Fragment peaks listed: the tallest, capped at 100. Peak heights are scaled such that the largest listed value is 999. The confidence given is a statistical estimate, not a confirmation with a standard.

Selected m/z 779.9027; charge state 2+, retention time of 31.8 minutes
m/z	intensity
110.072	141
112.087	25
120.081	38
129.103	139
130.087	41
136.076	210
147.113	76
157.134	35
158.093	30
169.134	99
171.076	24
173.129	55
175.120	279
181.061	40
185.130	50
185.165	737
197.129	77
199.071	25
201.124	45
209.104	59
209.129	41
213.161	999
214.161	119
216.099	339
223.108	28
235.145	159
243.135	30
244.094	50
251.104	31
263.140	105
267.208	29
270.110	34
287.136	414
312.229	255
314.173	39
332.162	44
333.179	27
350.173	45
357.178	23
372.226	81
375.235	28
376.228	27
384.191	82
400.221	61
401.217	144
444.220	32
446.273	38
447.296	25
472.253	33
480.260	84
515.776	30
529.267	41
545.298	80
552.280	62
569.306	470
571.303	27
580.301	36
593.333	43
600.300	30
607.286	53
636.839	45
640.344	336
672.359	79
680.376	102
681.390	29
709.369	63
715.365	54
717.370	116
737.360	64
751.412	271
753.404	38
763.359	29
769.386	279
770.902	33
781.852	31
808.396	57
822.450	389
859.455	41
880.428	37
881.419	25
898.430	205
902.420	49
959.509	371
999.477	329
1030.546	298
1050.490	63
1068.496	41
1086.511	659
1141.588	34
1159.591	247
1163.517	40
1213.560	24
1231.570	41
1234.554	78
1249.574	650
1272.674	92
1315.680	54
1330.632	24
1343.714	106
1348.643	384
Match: SQALEAHAASFASLR
ID confidence: 0.50
Alternatives: SQALEAHAASFASIR (0.50)
Measured neutral mass: 1557.791 Da
Peak identities (first sequence): y1+ (175.12), y3+ (375.24), y4+ (446.27), y6+ (680.38), y7+ (751.41), y8+ (822.45), y9+ (959.51), y9++ (480.26), y10+ (1030.55), y10++ (515.78), y11+ (1159.59), y11++ (580.30), y12+ (1272.67), y12++ (636.84), y13+ (1343.71), y13++ (672.36), b2+ (216.10), b3+ (287.14), b4+ (400.22), b5+ (529.27), b6+ (600.30), b7+ (737.36), b8+ (808.40), y1-NH3+ (158.09), y11-H2O+ (1141.59), b2-NH3+ (199.07), b3-NH3+ (270.11), a4+ (372.23), a7+ (709.37), p-H2O++ (770.90), internal ALE (314.17), immonium H (110.07), immonium R-NH3 (112.09), immonium F (120.08)

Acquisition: Digestion protease: trypsin. Dissociation method: HCD.